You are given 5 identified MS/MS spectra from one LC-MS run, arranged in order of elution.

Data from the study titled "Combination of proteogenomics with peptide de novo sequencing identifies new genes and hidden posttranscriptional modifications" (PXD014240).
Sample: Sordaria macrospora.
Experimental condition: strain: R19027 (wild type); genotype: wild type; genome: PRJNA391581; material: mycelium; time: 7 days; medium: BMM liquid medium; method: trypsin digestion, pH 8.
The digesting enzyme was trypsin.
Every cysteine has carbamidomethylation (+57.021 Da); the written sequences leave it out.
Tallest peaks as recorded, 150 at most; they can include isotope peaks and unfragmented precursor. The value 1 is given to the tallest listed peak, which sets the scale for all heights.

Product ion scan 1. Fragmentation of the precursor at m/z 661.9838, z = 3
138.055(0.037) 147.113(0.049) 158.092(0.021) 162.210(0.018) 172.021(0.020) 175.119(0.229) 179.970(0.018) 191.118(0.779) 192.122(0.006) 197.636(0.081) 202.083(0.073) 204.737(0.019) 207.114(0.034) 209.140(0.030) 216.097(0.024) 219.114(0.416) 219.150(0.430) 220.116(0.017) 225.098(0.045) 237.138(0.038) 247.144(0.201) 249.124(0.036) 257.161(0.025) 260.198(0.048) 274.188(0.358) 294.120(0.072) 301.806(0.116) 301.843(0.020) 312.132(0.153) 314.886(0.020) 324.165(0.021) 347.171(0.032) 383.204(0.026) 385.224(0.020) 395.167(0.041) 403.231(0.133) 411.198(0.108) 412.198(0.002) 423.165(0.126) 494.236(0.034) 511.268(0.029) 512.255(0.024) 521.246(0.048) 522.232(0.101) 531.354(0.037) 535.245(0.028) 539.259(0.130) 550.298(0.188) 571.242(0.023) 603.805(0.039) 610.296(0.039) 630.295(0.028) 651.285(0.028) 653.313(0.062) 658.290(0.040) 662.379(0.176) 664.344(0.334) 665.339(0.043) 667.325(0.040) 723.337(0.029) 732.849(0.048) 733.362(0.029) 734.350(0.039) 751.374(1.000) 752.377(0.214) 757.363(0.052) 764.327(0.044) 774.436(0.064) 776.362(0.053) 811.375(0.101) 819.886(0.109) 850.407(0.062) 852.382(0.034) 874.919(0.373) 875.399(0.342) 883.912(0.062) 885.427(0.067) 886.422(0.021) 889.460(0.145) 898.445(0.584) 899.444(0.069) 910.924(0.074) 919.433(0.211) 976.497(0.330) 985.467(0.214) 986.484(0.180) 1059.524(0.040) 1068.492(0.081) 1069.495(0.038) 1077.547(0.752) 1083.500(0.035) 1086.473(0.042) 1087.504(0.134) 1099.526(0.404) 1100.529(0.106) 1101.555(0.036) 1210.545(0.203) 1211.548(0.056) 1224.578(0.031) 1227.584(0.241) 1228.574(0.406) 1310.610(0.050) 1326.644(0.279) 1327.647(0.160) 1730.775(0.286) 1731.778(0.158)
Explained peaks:
| m/z | ion |
|---|---|
| 175.119 | y1 |
| 274.188 | y2 |
| 403.231 | y3 |
| 550.298 | y4 |
| 664.344 | y5 |
| 751.374 | y6 |
| 898.445 | y7 |
| 985.467 | y8 |
| 1099.526 | y9 |
| 1227.584 | y10 |
| 1326.644 | y11 |
| 219.114 | b2 |
| 347.171 | b3 |
| 658.290 | b6 |
| 757.363 | b7 |
| 885.427 | b8 |
| 158.092 | y1-NH3 |
| 257.161 | y2-NH3 |
| 385.224 | y3-H2O |
| 324.165 | y5-NH3++ |
| 733.362 | y6-H2O |
| 734.350 | y6-NH3 |
| 1210.545 | y10-NH3 |
| 1068.492 | b10-H2O |
| 535.245 | b10-NH3++ |
| 191.118 | a2 |
| 202.083 | NS internal |
| 216.097 | QS internal |
| 225.098 | SH internal |
| 294.120 | SSH-H2O internal |
| 312.132 | SSH internal |
| 411.198 | SSHV internal |
| 192.122 | a2 13C |
| 220.116 | b2 13C |
| 412.198 | SSHV internal 13C |
| 752.377 | y6 13C |
| 899.444 | y7 13C |
| 1069.495 | b10-H2O 13C |
| 1100.529 | y9 13C |
| 1211.548 | y10-NH3 13C |
| 1327.647 | y11 13C |
Suggested sequence: FAQSSHVQNSFSNFEVR - 99%
Modifications: none
Molecular formula: C87H126N26O28
Matched intensity: 52%
Precursor neutral mass: 1982.930 Da
Likely co-fragmented peptide: VFTSDNESAILK (2+, m/z 662.34): y1 147.113, b2 247.144, y2 260.198, y5 531.354, y7 774.436, y8 889.460, y9 976.497, y10 1077.547

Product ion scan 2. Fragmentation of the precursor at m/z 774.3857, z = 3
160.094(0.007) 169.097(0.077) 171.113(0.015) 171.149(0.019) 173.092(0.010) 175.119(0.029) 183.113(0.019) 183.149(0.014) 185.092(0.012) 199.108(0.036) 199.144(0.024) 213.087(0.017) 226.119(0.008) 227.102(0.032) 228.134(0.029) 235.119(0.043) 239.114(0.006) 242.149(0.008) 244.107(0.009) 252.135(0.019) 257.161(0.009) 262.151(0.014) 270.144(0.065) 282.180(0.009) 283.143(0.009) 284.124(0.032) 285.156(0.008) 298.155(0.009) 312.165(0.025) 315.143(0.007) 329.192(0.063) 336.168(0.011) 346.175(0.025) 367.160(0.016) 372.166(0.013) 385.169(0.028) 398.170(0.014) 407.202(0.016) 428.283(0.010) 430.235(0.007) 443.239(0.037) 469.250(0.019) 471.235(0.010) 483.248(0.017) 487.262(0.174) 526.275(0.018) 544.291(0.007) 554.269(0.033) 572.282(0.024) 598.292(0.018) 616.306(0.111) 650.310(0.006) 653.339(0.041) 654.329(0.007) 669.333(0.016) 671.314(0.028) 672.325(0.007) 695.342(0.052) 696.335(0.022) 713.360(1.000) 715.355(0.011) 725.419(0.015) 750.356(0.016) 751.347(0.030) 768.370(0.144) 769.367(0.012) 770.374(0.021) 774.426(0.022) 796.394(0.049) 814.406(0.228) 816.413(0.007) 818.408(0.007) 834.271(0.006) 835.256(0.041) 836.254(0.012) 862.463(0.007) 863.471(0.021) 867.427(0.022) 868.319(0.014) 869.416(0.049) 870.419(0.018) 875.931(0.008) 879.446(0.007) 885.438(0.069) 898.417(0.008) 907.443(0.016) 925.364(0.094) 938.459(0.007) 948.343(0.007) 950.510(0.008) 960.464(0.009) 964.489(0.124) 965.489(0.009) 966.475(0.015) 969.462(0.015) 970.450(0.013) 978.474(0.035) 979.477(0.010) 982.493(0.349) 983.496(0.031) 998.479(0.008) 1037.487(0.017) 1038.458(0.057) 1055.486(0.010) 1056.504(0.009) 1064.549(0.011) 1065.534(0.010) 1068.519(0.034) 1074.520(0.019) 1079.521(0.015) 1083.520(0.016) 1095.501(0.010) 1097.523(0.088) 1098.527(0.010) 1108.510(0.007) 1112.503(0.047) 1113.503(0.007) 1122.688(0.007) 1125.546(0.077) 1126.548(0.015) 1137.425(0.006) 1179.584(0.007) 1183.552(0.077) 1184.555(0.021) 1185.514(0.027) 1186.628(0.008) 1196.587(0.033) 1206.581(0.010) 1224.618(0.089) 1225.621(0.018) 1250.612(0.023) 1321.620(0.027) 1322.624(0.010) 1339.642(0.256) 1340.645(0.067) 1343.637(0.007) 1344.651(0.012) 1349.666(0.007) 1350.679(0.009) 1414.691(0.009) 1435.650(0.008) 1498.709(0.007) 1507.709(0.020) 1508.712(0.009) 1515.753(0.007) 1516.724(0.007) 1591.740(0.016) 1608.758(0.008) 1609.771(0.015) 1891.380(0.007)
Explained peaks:
| m/z | ion |
|---|---|
| 175.119 | y1 |
| 329.192 | y3 |
| 430.235 | y4 |
| 487.262 | y5 |
| 616.306 | y6 |
| 713.360 | y7 |
| 814.406 | y8 |
| 885.438 | y9 |
| 982.493 | y10 |
| 1097.523 | y11 |
| 1196.587 | y12 |
| 672.325 | y13++ |
| 1414.691 | y14 |
| 1515.753 | y15 |
| 228.134 | b3 |
| 285.156 | b4 |
| 471.235 | b5 |
| 572.282 | b6 |
| 669.333 | b7 |
| 907.443 | b9 |
| 978.474 | b10 |
| 1125.546 | b11 |
| 1224.618 | b12 |
| 1339.642 | b13 |
| 1608.758 | b16 |
| 312.165 | y3-NH3 |
| 469.250 | y5-H2O |
| 598.292 | y6-H2O |
| 695.342 | y7-H2O |
| 696.335 | y7-NH3 |
| 796.394 | y8-H2O |
| 867.427 | y9-H2O |
| 964.489 | y10-H2O |
| 1079.521 | y11-H2O |
| 1498.709 | y15-NH3 |
| 1074.520 | y21-NH3++ |
| 554.269 | b6-H2O |
| 960.464 | b10-H2O |
| 1321.620 | b13-H2O |
| 257.161 | a4 |
| 443.239 | a5 |
| 879.446 | a9 |
| 768.370 | p-H2O+++ |
| 169.097 | PA internal |
| 171.113 | VA internal |
| 173.092 | TA internal |
| 185.092 | DP-CO internal |
| 199.108 | TP internal |
| 213.087 | DP internal |
| 227.102 | PE internal |
| 235.119 | PH internal |
| 239.114 | HT internal |
| 244.107 | GW internal |
| 252.135 | PAT-H2O internal |
| 270.144 | PAT internal |
| 284.124 | DPA internal |
| 315.143 | AGW internal |
| 336.168 | TPH internal |
| 385.169 | DPAT internal |
| 407.202 | PHTA internal |
| 653.339 | PHTAFV internal |
| 965.489 | y10-H2O 13C |
| 979.477 | b10 13C |
| 983.496 | y10 13C |
| 1098.527 | y11 13C |
| 1126.548 | b11 13C |
| 1225.621 | b12 13C |
| 1322.624 | b13-H2O 13C |
| 1340.645 | b13 13C |
| 1609.771 | b16 13C |
Suggested sequence: GVAGWTPHTAFVDPATPEGTPGR - 99%
Modifications: none
Molecular formula: C104H153N29O32
Matched intensity: 75%
Precursor neutral mass: 2320.135 Da

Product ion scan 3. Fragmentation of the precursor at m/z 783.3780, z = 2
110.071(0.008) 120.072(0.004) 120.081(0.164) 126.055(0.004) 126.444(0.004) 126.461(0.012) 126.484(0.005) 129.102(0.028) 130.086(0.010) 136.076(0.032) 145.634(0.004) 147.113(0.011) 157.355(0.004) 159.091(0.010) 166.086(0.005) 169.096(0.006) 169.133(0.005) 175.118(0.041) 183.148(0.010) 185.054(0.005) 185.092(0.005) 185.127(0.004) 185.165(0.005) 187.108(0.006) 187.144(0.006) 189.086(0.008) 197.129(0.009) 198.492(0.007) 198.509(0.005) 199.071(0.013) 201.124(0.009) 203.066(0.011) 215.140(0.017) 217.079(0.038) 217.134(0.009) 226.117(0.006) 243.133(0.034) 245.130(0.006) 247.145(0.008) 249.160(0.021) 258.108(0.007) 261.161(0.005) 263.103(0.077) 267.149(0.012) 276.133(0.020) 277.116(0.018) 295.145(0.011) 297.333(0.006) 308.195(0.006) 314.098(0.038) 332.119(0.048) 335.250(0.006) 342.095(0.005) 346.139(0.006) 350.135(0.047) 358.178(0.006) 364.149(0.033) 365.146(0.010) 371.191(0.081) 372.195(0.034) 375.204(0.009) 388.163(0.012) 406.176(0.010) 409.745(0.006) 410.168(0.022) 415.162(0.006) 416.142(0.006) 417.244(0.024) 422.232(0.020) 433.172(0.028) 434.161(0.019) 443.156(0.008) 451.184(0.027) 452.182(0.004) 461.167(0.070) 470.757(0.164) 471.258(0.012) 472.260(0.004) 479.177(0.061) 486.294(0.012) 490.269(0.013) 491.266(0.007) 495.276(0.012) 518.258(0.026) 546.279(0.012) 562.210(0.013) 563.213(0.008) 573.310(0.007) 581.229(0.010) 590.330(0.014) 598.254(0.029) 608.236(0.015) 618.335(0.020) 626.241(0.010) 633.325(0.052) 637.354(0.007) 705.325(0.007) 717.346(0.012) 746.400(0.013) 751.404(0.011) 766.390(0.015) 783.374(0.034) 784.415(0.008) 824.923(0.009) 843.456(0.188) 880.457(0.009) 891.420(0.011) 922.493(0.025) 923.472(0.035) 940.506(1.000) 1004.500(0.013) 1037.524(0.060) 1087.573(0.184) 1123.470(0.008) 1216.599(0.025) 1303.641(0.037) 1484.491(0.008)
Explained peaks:
| m/z | ion |
|---|---|
| 175.118 | y1 |
| 417.244 | y3 |
| 546.279 | y4 |
| 633.325 | y5 |
| 746.400 | y6 |
| 843.456 | y7 |
| 422.232 | y7++ |
| 940.506 | y8 |
| 470.757 | y8++ |
| 1087.573 | y9 |
| 1216.599 | y10 |
| 1303.641 | y11 |
| 263.103 | b2 |
| 350.135 | b3 |
| 479.177 | b4 |
| 626.241 | b5 |
| 922.493 | y8-H2O |
| 923.472 | y8-NH3 |
| 332.119 | b3-H2O |
| 461.167 | b4-H2O |
| 608.236 | b5-H2O |
| 451.184 | a4 |
| 783.374 | p++ |
| 185.054 | DS-H2O internal |
| 189.086 | SE-CO internal |
| 199.071 | SE-H2O internal |
| 201.124 | IS internal |
| 203.066 | DS internal |
| 215.140 | EL-CO internal |
| 217.079 | SE internal |
| 217.134 | FP-CO internal |
| 243.133 | EL internal |
| 245.130 | FP internal |
| 277.116 | EF internal |
| 308.195 | PPI internal |
| 346.139 | SEF-H2O internal |
| 364.149 | SEF internal |
| 637.354 | PPISEL internal |
| 120.081 | imm F |
| 471.258 | y8++ 13C |
Suggested sequence: FDSEFPPISELER - 99%
Modifications: none
Molecular formula: C71H104N16O24
Matched intensity: 73%
Precursor neutral mass: 1564.741 Da

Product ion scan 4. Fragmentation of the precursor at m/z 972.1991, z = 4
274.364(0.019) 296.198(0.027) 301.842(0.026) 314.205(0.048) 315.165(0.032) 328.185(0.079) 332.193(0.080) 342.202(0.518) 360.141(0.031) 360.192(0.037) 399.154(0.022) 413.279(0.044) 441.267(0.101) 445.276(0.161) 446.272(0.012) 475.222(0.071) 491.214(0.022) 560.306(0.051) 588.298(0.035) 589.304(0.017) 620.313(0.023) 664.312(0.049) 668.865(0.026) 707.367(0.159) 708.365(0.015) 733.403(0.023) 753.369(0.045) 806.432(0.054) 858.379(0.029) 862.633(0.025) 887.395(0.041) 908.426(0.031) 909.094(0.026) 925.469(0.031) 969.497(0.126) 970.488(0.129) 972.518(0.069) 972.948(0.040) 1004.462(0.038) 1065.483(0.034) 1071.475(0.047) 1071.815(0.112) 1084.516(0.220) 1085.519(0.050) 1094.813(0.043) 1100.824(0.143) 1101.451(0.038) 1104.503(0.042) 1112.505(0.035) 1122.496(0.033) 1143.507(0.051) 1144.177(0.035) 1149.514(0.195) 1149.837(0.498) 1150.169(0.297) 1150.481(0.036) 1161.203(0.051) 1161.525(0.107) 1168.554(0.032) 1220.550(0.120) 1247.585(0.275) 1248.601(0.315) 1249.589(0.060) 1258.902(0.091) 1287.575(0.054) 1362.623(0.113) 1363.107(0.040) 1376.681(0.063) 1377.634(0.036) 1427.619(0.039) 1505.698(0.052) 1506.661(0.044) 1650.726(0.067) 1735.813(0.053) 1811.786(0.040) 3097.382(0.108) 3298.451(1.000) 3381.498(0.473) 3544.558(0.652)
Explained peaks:
| m/z | ion |
|---|---|
| 332.193 | y3 |
| 445.276 | y4 |
| 560.306 | y5 |
| 707.367 | y6 |
| 806.432 | y7 |
| 969.497 | y8 |
| 1084.516 | y9 |
| 1247.585 | y10 |
| 908.426 | y22+++ |
| 1505.698 | y25++ |
| 3097.382 | y26 |
| 3298.451 | y28 |
| 3544.558 | y30 |
| 342.202 | b3 |
| 441.267 | b4 |
| 588.298 | b5 |
| 315.165 | y3-NH3 |
| 3381.498 | y29-CH4SO |
| 858.379 | b8-H2O |
| 314.205 | a3 |
| 328.185 | DIV internal |
| 360.192 | IVM(ox) internal |
| 475.222 | DIVM(ox) internal |
| 589.304 | b5 13C |
| 708.365 | y6 13C |
| 1085.519 | y9 13C |
Suggested sequence: IDIVM(ox)SNSGTESWDKTEEITEEKYDYVFDLNAK - 90%
Modifications: oxidation on M5
Molecular formula: C170H257N39O63S
Matched intensity: 55%
Precursor neutral mass: 3884.767 Da

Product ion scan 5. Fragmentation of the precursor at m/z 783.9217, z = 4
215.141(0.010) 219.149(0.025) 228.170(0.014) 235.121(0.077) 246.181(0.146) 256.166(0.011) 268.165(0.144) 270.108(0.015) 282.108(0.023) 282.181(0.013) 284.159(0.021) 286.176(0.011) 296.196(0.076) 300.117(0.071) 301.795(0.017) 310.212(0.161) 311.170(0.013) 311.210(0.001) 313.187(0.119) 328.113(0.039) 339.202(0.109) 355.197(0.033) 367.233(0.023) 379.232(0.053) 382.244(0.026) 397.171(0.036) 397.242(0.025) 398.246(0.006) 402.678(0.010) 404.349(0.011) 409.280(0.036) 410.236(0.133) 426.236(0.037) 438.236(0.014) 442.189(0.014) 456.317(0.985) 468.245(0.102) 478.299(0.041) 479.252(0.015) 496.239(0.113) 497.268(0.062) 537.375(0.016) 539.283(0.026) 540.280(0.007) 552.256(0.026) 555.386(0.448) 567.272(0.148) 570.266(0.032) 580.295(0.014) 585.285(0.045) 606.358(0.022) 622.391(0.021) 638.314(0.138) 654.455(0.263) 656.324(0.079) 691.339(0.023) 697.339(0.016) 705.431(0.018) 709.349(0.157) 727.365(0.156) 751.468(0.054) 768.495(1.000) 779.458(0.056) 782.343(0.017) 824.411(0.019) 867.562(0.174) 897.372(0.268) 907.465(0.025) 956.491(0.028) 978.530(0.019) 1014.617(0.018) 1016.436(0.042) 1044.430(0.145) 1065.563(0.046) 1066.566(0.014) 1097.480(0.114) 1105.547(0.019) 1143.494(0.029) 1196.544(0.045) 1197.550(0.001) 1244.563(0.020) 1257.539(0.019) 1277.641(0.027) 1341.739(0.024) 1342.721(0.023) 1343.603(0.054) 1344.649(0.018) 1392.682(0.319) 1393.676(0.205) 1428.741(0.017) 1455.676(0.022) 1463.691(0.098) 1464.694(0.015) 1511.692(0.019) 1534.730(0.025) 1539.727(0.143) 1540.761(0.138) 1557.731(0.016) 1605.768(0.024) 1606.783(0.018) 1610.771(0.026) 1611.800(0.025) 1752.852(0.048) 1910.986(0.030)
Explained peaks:
| m/z | ion |
|---|---|
| 246.181 | y2 |
| 456.317 | y4 |
| 555.386 | y5 |
| 654.455 | y6 |
| 768.495 | y7 |
| 867.562 | y8 |
| 1341.739 | y12 |
| 907.465 | y16++ |
| 1910.986 | y17 |
| 585.285 | b6 |
| 656.324 | b7 |
| 727.365 | b8 |
| 824.411 | b9 |
| 228.170 | y2-H2O |
| 751.468 | y7-NH3 |
| 300.117 | b3-H2O |
| 397.171 | b4-H2O |
| 496.239 | b5-H2O |
| 567.272 | b6-H2O |
| 638.314 | b7-H2O |
| 709.349 | b8-H2O |
| 268.165 | PVA internal |
| 284.159 | SPV internal |
| 296.196 | PVV internal |
| 310.212 | VPI internal |
| 311.170 | AAAP internal |
| 313.187 | VNV internal |
| 328.113 | PDD internal |
| 339.202 | PVAA internal |
| 355.197 | SPVA internal |
| 367.233 | APVV internal |
| 397.242 | PVVT internal |
| 409.280 | VVPI internal |
| 410.236 | NVVP internal |
| 570.266 | PHTFS internal |
| 398.246 | PVVT internal 13C |
Suggested sequence: ETSPVAAAPVVTVPHTFSPDDFVNVVPIVK - 90%
Modifications: none
Molecular formula: C145H226N34O43
Matched intensity: 63%
Precursor neutral mass: 3131.658 Da